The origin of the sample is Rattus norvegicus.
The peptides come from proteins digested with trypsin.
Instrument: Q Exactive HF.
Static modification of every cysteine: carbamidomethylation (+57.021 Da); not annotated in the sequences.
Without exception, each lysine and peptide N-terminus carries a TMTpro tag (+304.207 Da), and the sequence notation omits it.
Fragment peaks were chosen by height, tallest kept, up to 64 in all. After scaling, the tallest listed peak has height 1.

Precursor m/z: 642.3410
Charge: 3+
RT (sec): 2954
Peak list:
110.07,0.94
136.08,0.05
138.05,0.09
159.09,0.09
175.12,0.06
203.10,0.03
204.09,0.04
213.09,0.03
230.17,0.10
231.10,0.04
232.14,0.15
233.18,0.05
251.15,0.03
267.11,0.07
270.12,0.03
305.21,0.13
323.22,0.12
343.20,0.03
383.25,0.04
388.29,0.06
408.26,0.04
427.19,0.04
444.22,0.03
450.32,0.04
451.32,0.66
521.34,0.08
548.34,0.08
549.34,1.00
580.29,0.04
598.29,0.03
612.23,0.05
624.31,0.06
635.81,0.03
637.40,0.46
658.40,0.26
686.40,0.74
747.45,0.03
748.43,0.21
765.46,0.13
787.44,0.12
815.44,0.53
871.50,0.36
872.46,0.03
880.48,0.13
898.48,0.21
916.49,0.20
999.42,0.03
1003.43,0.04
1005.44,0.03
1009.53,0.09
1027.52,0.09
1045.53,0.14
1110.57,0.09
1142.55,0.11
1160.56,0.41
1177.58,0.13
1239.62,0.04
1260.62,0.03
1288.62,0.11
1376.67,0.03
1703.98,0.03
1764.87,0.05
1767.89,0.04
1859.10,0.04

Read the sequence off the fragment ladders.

Precursor: m/z 642.3410; charge: 3+; neutral mass: 1924.001 Da.

y series, C-terminal end first, starting from the mass of water plus a proton (19.018):
y1 451.32: +432.30 = K(+304.21)
y2 637.40: +186.08 = W
y3 765.46: +128.06 = Q
y4 880.48: +115.02 = D
y5 1009.53: +129.05 = E
y6 1110.57: +101.04 = T
y7 1239.62: +129.05 = E
y8 1376.67: +137.05 = H
Last y -> MH+ (whole peptide): 548.34 = a gap that may be F + P, or L/I + M, after taking off the terminal +304.21 (this step gives no order)

Beginning at a proton (1.007), read the b ions from the N-terminus:
b2 549.34: +548.33 = a gap that may be F + P, or L/I + M, after taking off the terminal +304.21 (this step gives no order)
b3 686.40: +137.06 = H
b4 815.44: +129.04 = E
b5 916.49: +101.05 = T
b6 1045.53: +129.04 = E
b7 1160.56: +115.03 = D
b8 1288.62: +128.06 = Q
Step from the final b ion to the whole peptide (MH+ - H2O): 618.38 = a gap that may be K(+304.21) + W (this step gives no order)

Combined: {548.33}HETEDQWK. These steps give only the mass of each gap.

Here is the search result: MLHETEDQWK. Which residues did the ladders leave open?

[+304.2071]-ML weighs 548.332, for the gap of 548.33.
The peptide's calculated mass is 1924.001 Da.

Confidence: very strong, 99%
Annotated peaks: y1 +K = 451.32 | y2 +W = 637.40 | y3 +Q = 765.46 | y4 +D = 880.48 | y5 +E = 1009.53 | y6 +T = 1110.57 | y7 +E = 1239.62 | y8 +H = 1376.67 | b2 +ML = 549.34 | b3 +H = 686.40 | b4 +E = 815.44 | b5 +T = 916.49 | b6 +E = 1045.53 | b7 +D = 1160.56 | b8 +Q = 1288.62 | y3-H2O = 747.45 | y3-NH3 = 748.43 | b5-H2O = 898.48 | b6-H2O = 1027.52 | b7-H2O = 1142.55 | b8-H2O++ = 635.81 | a1 = 408.26 | a2 = 521.34 | a3 = 658.40 | a4 = 787.44 | a8 = 1260.62 | int(ET-CO) = 203.10 | int(ET-H2O) = 213.09 | int(ET) = 231.10 | int(LH) = 251.15 | int(HE) = 267.11 | imm. H = 110.07 | imm. W = 159.09 | cleaved tag = 305.21